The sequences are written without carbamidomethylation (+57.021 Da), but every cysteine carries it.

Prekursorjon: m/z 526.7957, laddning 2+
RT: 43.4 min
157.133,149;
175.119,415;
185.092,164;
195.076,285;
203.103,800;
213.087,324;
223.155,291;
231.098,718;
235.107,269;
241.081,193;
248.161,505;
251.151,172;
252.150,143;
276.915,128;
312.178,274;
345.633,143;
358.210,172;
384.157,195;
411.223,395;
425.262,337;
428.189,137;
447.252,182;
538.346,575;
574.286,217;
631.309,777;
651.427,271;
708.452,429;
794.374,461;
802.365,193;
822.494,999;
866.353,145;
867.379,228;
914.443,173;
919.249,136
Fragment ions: 175.119 y1 | 312.178 y2 | 425.262 y3 | 538.346 y4 | 651.427 y5 | 708.452 y6 | 822.494 y7 | 231.098 b2 | 213.087 b2-H2O | 203.103 a2 | 223.155 int(LH-CO) | 251.151 int(LH)
Suggested sequence: TENGLLLHR
Confidence: 99%
Alternative assignments: none found
Mods: none
Monoisotopic mass: 1051.5774 Da
Error: -0.6 ppm
Share of listed intensity explained: 51%
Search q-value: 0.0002
From protein: Spermatogenesis-associated protein 20-like TRX domain-containing protein (aq_2146, O67902)
Organism: Aquifex aeolicus

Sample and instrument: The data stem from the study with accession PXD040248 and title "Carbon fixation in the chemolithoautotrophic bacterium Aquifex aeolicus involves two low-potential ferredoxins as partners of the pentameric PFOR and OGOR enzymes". Species: Aquifex aeolicus. The protease here was trypsin. Note that the data were acquired on Q Exactive with HCD fragmentation.